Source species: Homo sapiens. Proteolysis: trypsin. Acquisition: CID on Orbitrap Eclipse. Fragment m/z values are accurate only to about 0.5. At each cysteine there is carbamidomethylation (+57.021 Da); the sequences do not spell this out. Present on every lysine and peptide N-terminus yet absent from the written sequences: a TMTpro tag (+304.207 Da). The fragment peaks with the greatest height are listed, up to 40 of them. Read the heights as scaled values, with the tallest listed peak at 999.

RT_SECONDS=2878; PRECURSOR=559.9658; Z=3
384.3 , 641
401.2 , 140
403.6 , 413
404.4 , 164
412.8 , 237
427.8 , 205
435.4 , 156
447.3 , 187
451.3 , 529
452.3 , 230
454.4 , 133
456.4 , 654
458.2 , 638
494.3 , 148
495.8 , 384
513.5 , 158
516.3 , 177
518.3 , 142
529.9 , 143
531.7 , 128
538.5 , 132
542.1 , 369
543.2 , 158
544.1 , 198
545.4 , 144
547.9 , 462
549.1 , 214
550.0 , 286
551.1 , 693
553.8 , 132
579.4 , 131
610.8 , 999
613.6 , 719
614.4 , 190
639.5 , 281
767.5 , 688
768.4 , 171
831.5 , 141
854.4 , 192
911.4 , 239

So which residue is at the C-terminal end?
Arginine, i.e. R.

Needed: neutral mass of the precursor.
Neutral mass: 1676.876 Da; formula: (m/z − 1.00728) × 3.

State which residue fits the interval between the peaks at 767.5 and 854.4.
Taking the difference yields 86.9, in agreement with serine (S), residue mass 87.0.

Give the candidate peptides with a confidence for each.
SEMTASPLVGPER, 99%

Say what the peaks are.
384.3 [y(7)++]; 401.2 [y(3)]; 427.8 [y(8)++]; 447.3 [b(6)-H2O++]; 456.4 [b(6)++]; 458.2 [y(4)]; 495.8 [b(7)-H2O++]; 579.4 [y(11)++]; 610.8 [b(9)++]; 639.5 [b(10)++]; 767.5 [y(7)]; 768.4 [y(7) isotope]; 854.4 [y(8)]; 911.4 [b(6)]

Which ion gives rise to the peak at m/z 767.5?
m/z 767.5 = y(7); the last 7 residues (PLVGPER), charge 1+.

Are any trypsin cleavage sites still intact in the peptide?
No.

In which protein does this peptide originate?
Serine/threonine-protein kinase MARK1 (MARK1, Q9P0L2), residues 470 to 482.